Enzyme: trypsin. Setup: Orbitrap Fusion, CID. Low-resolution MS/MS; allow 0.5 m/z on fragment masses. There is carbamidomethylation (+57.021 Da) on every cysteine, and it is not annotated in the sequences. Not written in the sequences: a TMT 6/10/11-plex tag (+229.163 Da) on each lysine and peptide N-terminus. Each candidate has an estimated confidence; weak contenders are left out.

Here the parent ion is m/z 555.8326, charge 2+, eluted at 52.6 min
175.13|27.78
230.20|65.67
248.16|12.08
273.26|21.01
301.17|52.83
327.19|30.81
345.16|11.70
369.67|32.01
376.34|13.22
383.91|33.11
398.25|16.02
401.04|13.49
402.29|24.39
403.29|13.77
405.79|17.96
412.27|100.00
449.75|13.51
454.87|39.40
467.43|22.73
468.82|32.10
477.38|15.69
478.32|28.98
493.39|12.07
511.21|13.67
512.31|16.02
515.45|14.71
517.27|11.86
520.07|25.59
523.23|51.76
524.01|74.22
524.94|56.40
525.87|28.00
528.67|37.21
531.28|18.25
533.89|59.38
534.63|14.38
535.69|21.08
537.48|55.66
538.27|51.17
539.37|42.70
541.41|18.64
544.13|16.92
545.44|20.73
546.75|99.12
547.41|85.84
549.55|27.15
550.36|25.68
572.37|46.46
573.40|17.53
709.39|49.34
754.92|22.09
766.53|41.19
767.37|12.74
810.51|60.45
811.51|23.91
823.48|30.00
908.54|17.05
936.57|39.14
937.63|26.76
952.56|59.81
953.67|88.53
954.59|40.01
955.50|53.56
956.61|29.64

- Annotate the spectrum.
  175.13 y1 | 345.16 y3 | 515.45 y5 | 572.37 y6 | 709.39 y7 | 810.51 y8 | 405.79 y8(2+) | 301.17 b1 | 402.29 b2 | 766.53 b6 | 383.91 b6(2+) | 823.48 b7 | 412.27 b7(2+) | 936.57 b8 | 468.82 b8(2+) | 273.26 a1 | 908.54 a8 | 327.19 y3-H2O or b5(2+) | 546.75 precursor-H2O(2+) | 573.40 y6 isotope | 767.37 b6 isotope | 811.51 y8 isotope | 937.63 b8 isotope

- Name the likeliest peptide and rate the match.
  ATHGGLGLR
Match confidence: 99%

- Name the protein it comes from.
  Neuropilin-1 (NRP1, O14786), residues 569 to 577.